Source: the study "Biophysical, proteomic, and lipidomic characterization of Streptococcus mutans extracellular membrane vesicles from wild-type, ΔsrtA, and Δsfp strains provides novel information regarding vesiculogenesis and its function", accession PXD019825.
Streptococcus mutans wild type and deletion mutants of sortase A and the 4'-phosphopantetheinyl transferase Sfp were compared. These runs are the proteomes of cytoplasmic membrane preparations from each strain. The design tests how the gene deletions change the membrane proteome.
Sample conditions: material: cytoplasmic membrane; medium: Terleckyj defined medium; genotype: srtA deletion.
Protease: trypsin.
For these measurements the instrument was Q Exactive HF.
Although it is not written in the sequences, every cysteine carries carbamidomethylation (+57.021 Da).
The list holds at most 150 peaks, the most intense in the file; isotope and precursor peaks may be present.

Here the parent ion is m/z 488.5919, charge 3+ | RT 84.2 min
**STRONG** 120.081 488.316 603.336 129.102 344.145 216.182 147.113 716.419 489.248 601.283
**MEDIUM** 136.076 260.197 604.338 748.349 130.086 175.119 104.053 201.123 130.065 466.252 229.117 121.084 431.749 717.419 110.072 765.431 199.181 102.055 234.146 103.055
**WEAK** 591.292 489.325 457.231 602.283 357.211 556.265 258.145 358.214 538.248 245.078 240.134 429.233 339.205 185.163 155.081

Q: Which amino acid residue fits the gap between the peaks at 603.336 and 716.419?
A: Gap: 113.083 | Match: leucine or isoleucine (L/I) | Residue mass: 113.084

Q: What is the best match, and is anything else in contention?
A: KEVDEFLDDIIK [99%]

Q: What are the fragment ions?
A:
mz,ion
120.081,imm(F)
603.336,y5
129.102,y1-H2O
344.145,EVD internal
147.113,y1
716.419,y6
601.283,b5
260.197,y2
604.338,y5 isotope
748.349,b6
130.086,y1-NH3
201.123,EV-CO internal
229.117,EV internal
121.084,imm(F) isotope
717.419,y6 isotope
102.055,imm(E)
457.231,LDDI internal
602.283,b5 isotope
357.211,b3
258.145,b2
245.078,DE internal
240.134,b2-H2O
339.205,b3-H2O

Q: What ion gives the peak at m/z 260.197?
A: That peak, m/z 260.197, is y2: the last 2 residues (IK), charge 1+.

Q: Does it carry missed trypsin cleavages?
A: missed=1; after K1.

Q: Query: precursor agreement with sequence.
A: theoretical_mz=488.5925; error=-1.1 ppm.